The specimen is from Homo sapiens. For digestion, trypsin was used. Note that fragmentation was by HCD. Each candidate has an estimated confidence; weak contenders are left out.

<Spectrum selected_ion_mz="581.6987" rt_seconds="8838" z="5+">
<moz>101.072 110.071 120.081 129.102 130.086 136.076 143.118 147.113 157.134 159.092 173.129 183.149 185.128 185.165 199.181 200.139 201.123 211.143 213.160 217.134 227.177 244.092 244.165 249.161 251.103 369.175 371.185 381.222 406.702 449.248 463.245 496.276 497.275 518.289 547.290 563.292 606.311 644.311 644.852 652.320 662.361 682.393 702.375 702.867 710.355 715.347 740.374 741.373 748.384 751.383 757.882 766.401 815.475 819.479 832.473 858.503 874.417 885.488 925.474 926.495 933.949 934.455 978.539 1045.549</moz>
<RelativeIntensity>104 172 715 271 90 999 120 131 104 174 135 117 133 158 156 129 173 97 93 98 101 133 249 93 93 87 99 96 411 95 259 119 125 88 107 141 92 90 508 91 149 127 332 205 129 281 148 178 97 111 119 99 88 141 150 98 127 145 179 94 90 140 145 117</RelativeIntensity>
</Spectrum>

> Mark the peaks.
147.11 -> y1+ +K, 244.17 -> y2+ +P, 381.22 -> y3+ +H, 518.29 -> y4+ +H, 858.50 -> y7+ +NLL, 644.85 -> y10++ +PFW, 702.38 -> y11++ +D, 766.40 -> y12++ +Q, 933.95 -> y15++ +GDY, 644.31 -> b6+, 715.35 -> b7+ +A, 406.70 -> b8++ +P, 925.47 -> b9+ +L, 463.25 -> b9++, 751.38 -> b14++, 129.10 -> y1-H2O+, 130.09 -> y1-NH3+, 757.88 -> y12-NH3++, 183.15 -> internal-PL-CO, 199.18 -> internal-LL-CO, 211.14 -> internal-PL, 227.18 -> internal-LL, 244.09 -> internal-QD, 369.18 -> internal-PEAA, 496.28 -> internal-PLLGD, 101.07 -> imm(Q), 110.07 -> imm(H), 120.08 -> imm(F), 136.08 -> imm(Y), 159.09 -> imm(W), 934.46 -> y15++ 13C

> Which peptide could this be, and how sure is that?
1. AM[+15.9949]KPEAAPLLGDYQDPFWNLLHHPK: 99%

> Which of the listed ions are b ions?
b6, b7, b8, b9 and b14.

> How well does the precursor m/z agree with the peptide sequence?
Compared with the calculated m/z (581.6959), the error amounts to +4.9 ppm.

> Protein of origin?
Synaptojanin-2 (SYNJ2, O15056), residues 1399 to 1423.

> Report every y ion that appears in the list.
y1, y2, y3, y4, y7, y10, y11, y12 and y15.